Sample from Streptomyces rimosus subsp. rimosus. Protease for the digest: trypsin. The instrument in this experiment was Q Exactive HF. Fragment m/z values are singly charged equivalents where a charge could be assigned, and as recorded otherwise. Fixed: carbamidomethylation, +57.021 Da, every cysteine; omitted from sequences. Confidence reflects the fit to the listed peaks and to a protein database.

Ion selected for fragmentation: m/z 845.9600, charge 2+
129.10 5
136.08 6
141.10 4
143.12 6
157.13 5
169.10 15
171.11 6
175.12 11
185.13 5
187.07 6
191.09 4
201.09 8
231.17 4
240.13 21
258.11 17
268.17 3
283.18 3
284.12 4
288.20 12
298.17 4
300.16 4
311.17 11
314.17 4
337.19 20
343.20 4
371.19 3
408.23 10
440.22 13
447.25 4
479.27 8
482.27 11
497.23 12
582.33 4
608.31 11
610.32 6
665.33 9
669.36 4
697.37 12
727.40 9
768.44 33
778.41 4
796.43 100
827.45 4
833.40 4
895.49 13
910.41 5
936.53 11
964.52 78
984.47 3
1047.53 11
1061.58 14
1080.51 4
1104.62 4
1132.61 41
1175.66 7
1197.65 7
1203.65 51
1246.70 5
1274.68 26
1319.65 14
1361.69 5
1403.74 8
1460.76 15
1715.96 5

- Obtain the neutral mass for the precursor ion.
  1689.905 Da. Working: subtract the proton mass 1.00728 from the m/z, then multiply by 2.

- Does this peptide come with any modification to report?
  No modifications to list.

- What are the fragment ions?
  int PA-CO (141.10), int AV-CO (143.12), int PA (169.10), int AV (171.11), int EG (187.07), int AE (201.09), y2 (231.17), int APA (240.13), int AEG (258.11), int AVP (268.17), int EGL (300.16), int APAA (311.17), int PAPA (337.19), int AEGL (371.19), int PAPAA (408.23), int PAAAE (440.22), b9(2+) (447.25), b4 (482.27), int PAAAEG (497.23), a7 (669.36), b7 (697.37), y8 (727.40), a8 (768.44), b8 (796.43), y10 (895.49), a10 (936.53), b10 (964.52), b11 (1061.58), a12 (1104.62), b12 (1132.61), a13 (1175.66), b13 (1203.65), a14 (1246.70), b14 (1274.68), b15 (1403.74), b16 (1460.76)

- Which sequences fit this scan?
  RLPDGSAVPAPAAAEGLV, probability 99%

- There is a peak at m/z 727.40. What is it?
  m/z 727.40 is assigned as y8, that is, the last 8 residues (PAAAEGLV), charge 1+.

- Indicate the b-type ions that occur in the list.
  b4, b7, b8, b9, b10, b11, b12, b13, b14, b15 and b16.